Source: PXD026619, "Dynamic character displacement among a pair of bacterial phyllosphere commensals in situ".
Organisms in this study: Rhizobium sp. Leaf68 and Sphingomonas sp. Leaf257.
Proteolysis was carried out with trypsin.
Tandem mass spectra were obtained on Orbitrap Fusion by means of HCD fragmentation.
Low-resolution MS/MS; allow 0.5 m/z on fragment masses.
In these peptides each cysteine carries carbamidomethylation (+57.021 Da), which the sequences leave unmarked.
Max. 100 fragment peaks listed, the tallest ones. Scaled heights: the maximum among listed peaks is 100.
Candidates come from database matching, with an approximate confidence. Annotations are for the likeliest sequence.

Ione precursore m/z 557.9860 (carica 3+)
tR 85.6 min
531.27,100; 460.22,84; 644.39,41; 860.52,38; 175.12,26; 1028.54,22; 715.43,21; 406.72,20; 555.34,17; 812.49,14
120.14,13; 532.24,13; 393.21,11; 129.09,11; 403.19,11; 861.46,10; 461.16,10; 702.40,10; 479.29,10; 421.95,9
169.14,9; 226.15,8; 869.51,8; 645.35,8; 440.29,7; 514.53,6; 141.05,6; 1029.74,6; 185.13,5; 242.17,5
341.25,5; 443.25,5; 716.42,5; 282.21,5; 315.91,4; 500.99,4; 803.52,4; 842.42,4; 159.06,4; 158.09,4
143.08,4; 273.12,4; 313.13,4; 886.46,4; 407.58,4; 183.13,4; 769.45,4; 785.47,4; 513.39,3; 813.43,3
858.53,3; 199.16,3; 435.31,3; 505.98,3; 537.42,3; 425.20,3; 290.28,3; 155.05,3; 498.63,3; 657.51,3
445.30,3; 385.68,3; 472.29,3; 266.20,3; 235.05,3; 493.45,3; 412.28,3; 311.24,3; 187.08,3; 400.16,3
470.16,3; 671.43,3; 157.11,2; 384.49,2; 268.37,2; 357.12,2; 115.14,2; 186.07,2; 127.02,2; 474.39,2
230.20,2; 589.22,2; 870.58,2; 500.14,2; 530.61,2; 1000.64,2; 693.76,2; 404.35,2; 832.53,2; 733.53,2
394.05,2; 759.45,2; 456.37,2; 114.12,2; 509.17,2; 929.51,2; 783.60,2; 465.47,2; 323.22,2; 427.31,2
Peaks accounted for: 120.14 (F immonium), 157.11 (y1-H2O), 158.09 (y1-NH3), 175.12 (y1), 242.17 (b2), 273.12 (y2-NH3), 341.25 (b3), 403.19 (y3), 404.35 (y3 isotope), 406.72 (y8++), 421.95 (b8-H2O++), 440.29 (b4), 443.25 (y4-NH3), 460.22 (y4), 461.16 (y4 isotope), 479.29 (b9++), 531.27 (y5), 532.24 (y5 isotope), 555.34 (b5), 644.39 (y6), 645.35 (y6 isotope), 702.40 (b6), 715.43 (y7), 716.42 (y7 isotope), 785.47 (b7-H2O), 803.52 (b7), 812.49 (y8), 813.43 (y8 isotope), 860.52 (b8), 861.46 (b8 isotope), 869.51 (y9), 870.58 (y9 isotope), 1028.54 (b10), 1029.74 (b10 isotope)
Sequences that fit:
1. KLVVDFTGPALAGLDR (confidence 0.99)
Molecular formula: C76H126N20O22
Error: +0.4 ppm
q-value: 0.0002
Protein match: Glucan biosynthesis protein (N4G62_16915, A0ABU5LUW4)
Position in protein: 424-439
Observed mass: 1670.936 Da
Residues whose order the peaks leave open: K1-L2, L14-D15